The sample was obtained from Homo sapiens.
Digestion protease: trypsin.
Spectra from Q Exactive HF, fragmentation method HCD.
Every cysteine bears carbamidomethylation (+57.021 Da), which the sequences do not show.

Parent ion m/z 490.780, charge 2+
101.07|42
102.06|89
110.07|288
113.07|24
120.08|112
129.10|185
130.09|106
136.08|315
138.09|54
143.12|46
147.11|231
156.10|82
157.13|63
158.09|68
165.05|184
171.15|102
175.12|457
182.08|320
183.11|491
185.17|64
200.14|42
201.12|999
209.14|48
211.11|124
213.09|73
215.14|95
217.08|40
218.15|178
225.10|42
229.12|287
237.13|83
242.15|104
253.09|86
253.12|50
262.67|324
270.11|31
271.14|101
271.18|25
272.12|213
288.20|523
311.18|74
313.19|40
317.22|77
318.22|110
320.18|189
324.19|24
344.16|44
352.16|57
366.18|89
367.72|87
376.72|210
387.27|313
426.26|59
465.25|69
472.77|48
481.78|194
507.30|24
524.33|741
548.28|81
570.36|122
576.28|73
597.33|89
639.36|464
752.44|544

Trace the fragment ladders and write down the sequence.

The precursor ion (m/z 490.780, charge 2+) has a neutral mass of 979.545 Da.

From a start of water plus a proton (19.018), the y ions read from the C-terminal end:
y1 175.12: +156.10 = R
y2 288.20: +113.08 = L/I
y3 387.27: +99.07 = V
y4 524.33: +137.06 = H
y5 639.36: +115.03 = D
y6 752.44: +113.08 = L/I
Between the last y ion and the whole peptide (MH+): 228.11 = possibly D + L/I, or E + V, or M + P

Combined: (228.11 Da)LDHVLR. These steps give only the mass of each gap. L is written for L/I.

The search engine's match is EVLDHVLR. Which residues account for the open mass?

The gap of 228.11 is EV, calculated 228.111.
Whole peptide: calculated 979.545 Da, measured 979.545.

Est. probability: 0.99
Peak assignments:
102.06,a1
110.07,immonium H
158.09,y1-NH3
175.12,y1
201.12,a2
209.14,int HV-CO
211.11,b2-H2O
225.10,int DH-CO
229.12,b2
237.13,int HV
253.09,int DH
262.67,y4++
271.18,y2-NH3
288.20,y2
311.18,y5-H2O++
320.18,y5++
324.19,b3-H2O
352.16,int DHV
366.18,int LDH
367.72,y6-H2O++
376.72,y6++
387.27,y3
426.26,y7++
465.25,int VLDH
481.78,precursor-H2O++
507.30,y4-NH3
524.33,y4
576.28,b5-H2O
639.36,y5
752.44,y6